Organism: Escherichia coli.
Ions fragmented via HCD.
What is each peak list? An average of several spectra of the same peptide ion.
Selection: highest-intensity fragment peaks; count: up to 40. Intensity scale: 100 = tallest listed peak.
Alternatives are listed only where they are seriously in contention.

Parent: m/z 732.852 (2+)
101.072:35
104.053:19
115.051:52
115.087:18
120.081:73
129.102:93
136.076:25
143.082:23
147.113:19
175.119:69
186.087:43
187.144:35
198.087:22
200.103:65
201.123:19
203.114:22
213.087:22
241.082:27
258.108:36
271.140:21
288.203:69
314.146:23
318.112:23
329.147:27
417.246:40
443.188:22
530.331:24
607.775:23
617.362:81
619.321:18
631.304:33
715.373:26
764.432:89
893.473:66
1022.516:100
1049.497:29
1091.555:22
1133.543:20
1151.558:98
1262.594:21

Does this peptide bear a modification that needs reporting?
Modified: yes (carbamylation on the N-terminus).

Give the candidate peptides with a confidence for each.
1. (carb)-AAQEEEFSLELR - almost certain

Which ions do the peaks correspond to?
| m/z | ion |
|---|---|
| 101.072 | Q immonium |
| 115.051 | b1 |
| 120.081 | F immonium |
| 175.119 | y1 |
| 186.087 | b2 |
| 200.103 | internal AQ |
| 201.123 | internal SL |
| 258.108 | internal QE |
| 288.203 | y2 |
| 314.146 | b3 |
| 329.147 | internal AQE |
| 417.246 | y3 |
| 443.188 | b4 |
| 530.331 | y4 |
| 617.362 | y5 |
| 631.304 | y10-H2O 2+ |
| 764.432 | y6 |
| 893.473 | y7 |
| 1022.516 | y8 |
| 1133.543 | y9-H2O |
| 1151.558 | y9 |
| 1262.594 | y10-NH3 |